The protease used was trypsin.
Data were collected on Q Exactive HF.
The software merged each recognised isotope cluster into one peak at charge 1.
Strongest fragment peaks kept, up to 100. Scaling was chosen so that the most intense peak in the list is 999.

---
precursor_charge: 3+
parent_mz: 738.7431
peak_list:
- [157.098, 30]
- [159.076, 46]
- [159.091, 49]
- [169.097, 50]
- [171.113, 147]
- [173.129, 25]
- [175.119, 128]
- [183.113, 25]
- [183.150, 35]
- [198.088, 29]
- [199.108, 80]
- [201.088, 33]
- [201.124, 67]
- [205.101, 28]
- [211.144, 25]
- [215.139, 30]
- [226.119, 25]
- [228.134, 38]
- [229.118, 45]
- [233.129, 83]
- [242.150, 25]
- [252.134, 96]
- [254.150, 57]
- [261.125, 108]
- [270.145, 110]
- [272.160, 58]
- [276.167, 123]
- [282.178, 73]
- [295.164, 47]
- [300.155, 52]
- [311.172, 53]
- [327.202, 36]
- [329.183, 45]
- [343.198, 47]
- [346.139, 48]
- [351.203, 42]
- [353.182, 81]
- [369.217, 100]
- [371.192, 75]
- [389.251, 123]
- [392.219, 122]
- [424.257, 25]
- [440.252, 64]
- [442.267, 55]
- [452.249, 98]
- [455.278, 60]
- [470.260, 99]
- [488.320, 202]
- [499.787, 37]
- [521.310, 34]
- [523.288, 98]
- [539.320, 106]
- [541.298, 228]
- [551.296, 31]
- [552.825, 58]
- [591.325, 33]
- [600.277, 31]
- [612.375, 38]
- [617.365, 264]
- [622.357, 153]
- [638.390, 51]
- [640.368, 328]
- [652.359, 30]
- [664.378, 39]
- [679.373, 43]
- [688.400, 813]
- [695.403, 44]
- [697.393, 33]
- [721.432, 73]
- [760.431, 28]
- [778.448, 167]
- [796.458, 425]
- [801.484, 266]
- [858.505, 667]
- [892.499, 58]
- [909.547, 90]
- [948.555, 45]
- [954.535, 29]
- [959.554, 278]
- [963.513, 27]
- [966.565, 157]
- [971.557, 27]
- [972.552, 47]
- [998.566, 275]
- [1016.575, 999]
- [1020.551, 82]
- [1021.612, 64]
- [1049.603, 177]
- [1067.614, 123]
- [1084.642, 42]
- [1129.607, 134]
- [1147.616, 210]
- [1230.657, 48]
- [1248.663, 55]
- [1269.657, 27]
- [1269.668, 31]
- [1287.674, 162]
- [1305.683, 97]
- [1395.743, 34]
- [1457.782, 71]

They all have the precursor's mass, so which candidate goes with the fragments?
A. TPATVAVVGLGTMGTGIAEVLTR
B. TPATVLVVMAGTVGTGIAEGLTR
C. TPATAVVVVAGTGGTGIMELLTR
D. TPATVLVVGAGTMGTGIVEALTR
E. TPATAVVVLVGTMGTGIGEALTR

Which one? A, TPATVAVVGLGTMGTGIAEVLTR.

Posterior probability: 99%
Assigned peaks: 175.119 (y1+) | 276.167 (y2+) | 389.251 (y3+) | 488.320 (y4+) | 617.365 (y5+) | 688.400 (y6+) | 801.484 (y7+) | 858.505 (y8+) | 959.554 (y9+) | 1016.575 (y10+) | 1147.616 (y11+) | 1248.663 (y12+) | 1305.683 (y13+) | 199.108 (b2+) | 270.145 (b3+) | 371.192 (b4+) | 470.260 (b5+) | 541.298 (b6+) | 640.368 (b7+) | 796.458 (b9+) | 909.547 (b10+) | 966.565 (b11+) | 1067.614 (b12+) | 998.566 (y10-H2O+) | 499.787 (y10-H2O++) | 1129.607 (y11-H2O+) | 1230.657 (y12-H2O+) | 1287.674 (y13-H2O+) | 1457.782 (y15-H2O+) | 252.134 (b3-H2O+) | 353.182 (b4-H2O+) | 452.249 (b5-H2O+) | 523.288 (b6-H2O+) | 622.357 (b7-H2O+) | 721.432 (b8-H2O+) | 778.448 (b9-H2O+) | 948.555 (b11-H2O+) | 1049.603 (b12-H2O+) | 1395.743 (b16-H2O+) | 171.113 (a2+) | 242.150 (a3+) | 343.198 (a4+) | 442.267 (a5+) | 612.375 (a7+) | 157.098 (int(VG)) | 159.076 (int(GT)) | 169.097 (int(PA)) | 173.129 (int(TV-CO)) | 183.113 (int(TV-H2O)) | 201.088 (int(AE)) | 201.124 (int(TV)) | 215.139 (int(LT)) | 228.134 (int(GLG)) | 229.118 (int(EV)) | 254.150 (int(ATV-H2O)) | 272.160 (int(ATV)) | 300.155 (int(AEV)) | 327.202 (int(AVVG)) | 329.183 (int(GLGT)) | 369.217 (int(PATV)) | 440.252 (int(PATVA)) | 539.320 (int(PATVAV))